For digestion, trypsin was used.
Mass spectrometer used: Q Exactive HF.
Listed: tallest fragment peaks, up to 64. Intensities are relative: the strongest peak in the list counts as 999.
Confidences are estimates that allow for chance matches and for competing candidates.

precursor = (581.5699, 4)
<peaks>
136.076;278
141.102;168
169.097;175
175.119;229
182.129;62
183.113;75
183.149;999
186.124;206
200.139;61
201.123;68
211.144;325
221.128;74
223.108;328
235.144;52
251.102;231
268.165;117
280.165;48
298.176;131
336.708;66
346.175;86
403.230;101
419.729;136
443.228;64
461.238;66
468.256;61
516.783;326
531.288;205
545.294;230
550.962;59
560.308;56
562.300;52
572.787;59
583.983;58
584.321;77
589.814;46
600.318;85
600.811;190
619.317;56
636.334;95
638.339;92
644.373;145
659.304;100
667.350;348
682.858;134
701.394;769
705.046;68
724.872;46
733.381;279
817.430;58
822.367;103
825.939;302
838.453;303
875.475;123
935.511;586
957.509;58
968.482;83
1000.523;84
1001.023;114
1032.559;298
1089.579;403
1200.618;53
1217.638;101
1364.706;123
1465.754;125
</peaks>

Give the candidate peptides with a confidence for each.
IPISYVK(cam)TFQGPPHGIQVER (probable)

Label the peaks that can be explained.
imm(Y) 136.076, y(1) 175.119, int(IS-H2O) 183.113, a(2) 183.149, int(IS) 201.123, b(2) 211.144, int(SY-CO) 223.108, int(SY) 251.102, int(PIS-H2O) 280.165, int(PIS) 298.176, y(3) 403.230, y(7)^2+ 419.729, int(PISY) 461.238, y(8)^2+ 468.256, y(9)^2+ 516.783, y(4) 531.288, y(10)^2+ 545.294, y(14)^3+ 550.962, int(PISYV) 560.308, int(K(cam)TFQ) 562.300, y(15)^3+ 583.983, y(15)^3+ iso1 584.321, y(11)-H2O^2+ 600.318, y(11)-NH3^2+ 600.811, y(16)^3+ 638.339, y(5) 644.373, y(17)^3+ 667.350, y(12)^2+ 682.858, y(6) 701.394, y(18)^3+ 705.046, y(13)-NH3^2+ 724.872, y(13)^2+ 733.381, y(14)-NH3^2+ 817.430, y(14)^2+ 825.939, y(7) 838.453, y(15)^2+ 875.475, y(8) 935.511, y(17)^2+ 1000.523, y(17)^2+ iso1 1001.023, y(9) 1032.559, y(10) 1089.579, y(11)-NH3 1200.618, y(11) 1217.638, y(12) 1364.706, y(13) 1465.754

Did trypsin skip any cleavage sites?
Missed cleavages: none.

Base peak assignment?
The signal at m/z 183.149 corresponds to a(2), namely the first 2 residues (IP), charge 1+, minus CO.

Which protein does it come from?
Ribulose bisphosphate carboxylase large chain (rbcL, O63094), residues 140 to 159 (not unique: other genes encoding it, 1).